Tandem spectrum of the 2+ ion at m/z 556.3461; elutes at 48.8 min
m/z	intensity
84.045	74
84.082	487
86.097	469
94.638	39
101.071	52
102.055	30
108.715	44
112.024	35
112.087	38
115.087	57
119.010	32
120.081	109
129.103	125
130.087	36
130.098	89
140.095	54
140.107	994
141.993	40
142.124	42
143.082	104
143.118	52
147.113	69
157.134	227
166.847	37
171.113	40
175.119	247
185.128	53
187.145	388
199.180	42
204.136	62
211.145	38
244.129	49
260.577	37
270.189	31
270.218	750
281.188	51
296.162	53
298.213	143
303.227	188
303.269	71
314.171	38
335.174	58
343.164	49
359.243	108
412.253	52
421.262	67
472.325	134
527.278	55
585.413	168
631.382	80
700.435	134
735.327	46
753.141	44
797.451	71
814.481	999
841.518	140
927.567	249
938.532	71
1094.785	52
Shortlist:
  K[Propionyl]LNDLIK[Propionyl]R (highly likely, 85%)
Modified residues: propionylation on K1 and propionylation on K7 | Molecular formula: C50H90N14O14 | Calculated monoisotopic mass: 1110.6761 Da | Matched intensity: 48% | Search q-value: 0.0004 | Neutral mass: 1110.678 Da
Ions assigned:
| m/z | ion |
|---|---|
| 86.10 | imm. L/I |
| 112.09 | imm. R-NH3 |
| 157.13 | a1 |
| 175.12 | y1 |
| 270.22 | a2 |
| 281.19 | b2-NH3 |
| 298.21 | b2 |
| 343.16 | LND internal |
| 359.24 | y2 |
| 412.25 | b3 |
| 472.33 | y3 |
| 527.28 | b4 |
| 585.41 | y4 |
| 700.44 | y5 |
| 797.45 | y6-NH3 |
| 814.48 | y6 |
| 927.57 | y7 |

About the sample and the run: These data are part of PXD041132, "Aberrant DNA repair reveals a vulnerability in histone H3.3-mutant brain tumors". Sample from Homo sapiens. Recorded for this sample: run type: blank. Proteins were cut into peptides with trypsin. Instrument: Q Exactive HF, HCD.